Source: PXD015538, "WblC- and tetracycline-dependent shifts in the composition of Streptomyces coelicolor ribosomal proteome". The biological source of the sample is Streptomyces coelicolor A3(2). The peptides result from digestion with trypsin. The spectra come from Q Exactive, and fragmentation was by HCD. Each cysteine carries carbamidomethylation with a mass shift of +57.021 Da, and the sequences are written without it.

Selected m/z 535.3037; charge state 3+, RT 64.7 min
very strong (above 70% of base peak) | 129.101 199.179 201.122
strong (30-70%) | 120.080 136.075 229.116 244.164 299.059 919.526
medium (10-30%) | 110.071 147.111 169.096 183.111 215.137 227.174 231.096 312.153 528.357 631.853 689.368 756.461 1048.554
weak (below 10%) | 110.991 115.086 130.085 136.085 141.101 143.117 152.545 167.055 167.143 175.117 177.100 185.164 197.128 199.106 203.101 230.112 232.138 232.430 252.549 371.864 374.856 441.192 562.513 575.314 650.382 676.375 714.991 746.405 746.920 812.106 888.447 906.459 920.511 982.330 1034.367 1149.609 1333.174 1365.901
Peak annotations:
147.111 y1 +K
244.164 y2 +P
528.357 y4 +RK
756.461 y6 +LD
919.526 y7 +Y
1149.609 y9 +TE
575.314 y9++
631.853 y10++ +L
689.368 y11++ +D
227.174 b2 +IL
129.101 y1-H2O
130.085 y1-NH3
199.179 a2
136.075 immonium Y
Top hit: ILDLTEYLDRKPK (prob. 99%)
PTMs: none; Formula: C73H122N18O22; Precursor mass error: -5.5 ppm; Intensity explained: 42%; Backbone bonds with an ion: 8 of 12; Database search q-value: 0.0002; Organism: Streptomyces coelicolor; Measured neutral mass: 1602.889 Da; Residues the ladder does not order: T5-E6, L8-D9, R10-K11